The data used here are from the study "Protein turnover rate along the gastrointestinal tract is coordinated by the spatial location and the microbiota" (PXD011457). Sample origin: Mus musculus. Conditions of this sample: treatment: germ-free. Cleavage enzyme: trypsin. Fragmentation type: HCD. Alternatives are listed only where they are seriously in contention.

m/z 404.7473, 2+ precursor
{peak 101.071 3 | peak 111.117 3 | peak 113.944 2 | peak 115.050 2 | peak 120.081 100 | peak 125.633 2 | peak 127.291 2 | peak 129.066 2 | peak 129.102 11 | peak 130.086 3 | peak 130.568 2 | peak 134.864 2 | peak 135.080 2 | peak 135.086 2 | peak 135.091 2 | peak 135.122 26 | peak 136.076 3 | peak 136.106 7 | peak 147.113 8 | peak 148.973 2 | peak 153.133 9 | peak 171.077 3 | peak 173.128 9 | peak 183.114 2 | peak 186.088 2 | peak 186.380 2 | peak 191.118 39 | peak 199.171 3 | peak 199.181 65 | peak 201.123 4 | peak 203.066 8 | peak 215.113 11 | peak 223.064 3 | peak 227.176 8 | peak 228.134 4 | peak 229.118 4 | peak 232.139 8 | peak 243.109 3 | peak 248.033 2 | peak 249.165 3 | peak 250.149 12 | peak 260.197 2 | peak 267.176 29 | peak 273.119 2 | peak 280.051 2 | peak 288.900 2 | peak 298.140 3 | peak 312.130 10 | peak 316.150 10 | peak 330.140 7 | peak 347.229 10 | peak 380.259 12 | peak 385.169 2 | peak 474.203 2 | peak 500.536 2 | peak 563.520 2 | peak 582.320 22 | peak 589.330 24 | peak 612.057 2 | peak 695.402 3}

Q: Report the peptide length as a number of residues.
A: 7 residues in total.

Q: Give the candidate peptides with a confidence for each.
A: LISDINK[+6.0201]
How sure: 98%

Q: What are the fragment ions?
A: y1 = 153.133 | y2 = 267.176 | y3 = 380.259 | y5 = 582.320 | y6 = 695.402 | b2 = 227.176 | y1-H2O = 135.122 | y1-NH3 = 136.106 | y2-H2O = 249.165 | y2-NH3 = 250.149 | a2 = 199.181 | internal-ISD-H2O = 298.140 | internal-ISD = 316.150

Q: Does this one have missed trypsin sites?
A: None were missed.

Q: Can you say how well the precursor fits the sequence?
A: Error +0.4 ppm vs. calculated m/z 404.7472.